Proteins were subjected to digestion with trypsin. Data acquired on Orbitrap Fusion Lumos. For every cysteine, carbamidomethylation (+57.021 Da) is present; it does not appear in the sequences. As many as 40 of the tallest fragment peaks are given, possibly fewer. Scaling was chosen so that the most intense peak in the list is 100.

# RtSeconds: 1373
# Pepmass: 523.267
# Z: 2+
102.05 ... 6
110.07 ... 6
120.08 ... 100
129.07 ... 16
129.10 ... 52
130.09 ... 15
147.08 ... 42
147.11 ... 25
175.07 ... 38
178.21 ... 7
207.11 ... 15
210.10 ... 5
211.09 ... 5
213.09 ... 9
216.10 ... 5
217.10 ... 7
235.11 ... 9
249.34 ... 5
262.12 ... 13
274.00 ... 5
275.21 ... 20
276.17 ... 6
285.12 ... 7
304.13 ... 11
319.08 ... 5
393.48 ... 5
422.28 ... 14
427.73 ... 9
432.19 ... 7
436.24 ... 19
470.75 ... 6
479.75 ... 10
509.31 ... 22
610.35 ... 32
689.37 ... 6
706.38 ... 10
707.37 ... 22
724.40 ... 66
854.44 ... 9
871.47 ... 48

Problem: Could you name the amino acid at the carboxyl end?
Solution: K (lysine).

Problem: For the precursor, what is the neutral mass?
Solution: The value is 1044.519 Da, the product of (m/z − 1.00728) and 2.

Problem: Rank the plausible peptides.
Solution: SSFNTSFKK (confident)

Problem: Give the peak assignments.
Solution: {"120.08": "imm F", "129.10": "y1-H2O+", "130.09": "y1-NH3+", "147.08": "a2+", "147.11": "y1+", "175.07": "b2+", "207.11": "int. SF-CO", "216.10": "int. NT", "217.10": "int. SF-H2O", "235.11": "int. SF", "262.12": "int. FN", "275.21": "y2+", "276.17": "int. FK", "304.13": "b3-H2O+", "422.28": "y3+", "436.24": "y7++", "470.75": "y8-H2O++", "479.75": "y8++", "509.31": "y4+", "610.35": "y5+", "706.38": "y6-H2O+", "707.37": "y6-NH3+", "724.40": "y6+", "854.44": "y7-NH3+", "871.47": "y7+"}

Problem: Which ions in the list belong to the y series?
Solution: y1, y2, y3, y4, y5, y6, y7 and y8.

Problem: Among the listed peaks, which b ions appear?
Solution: b2.

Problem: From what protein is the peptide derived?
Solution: Transcriptional regulator, AraC family (Fjoh_2491, A5FGZ6), residues 359 to 367.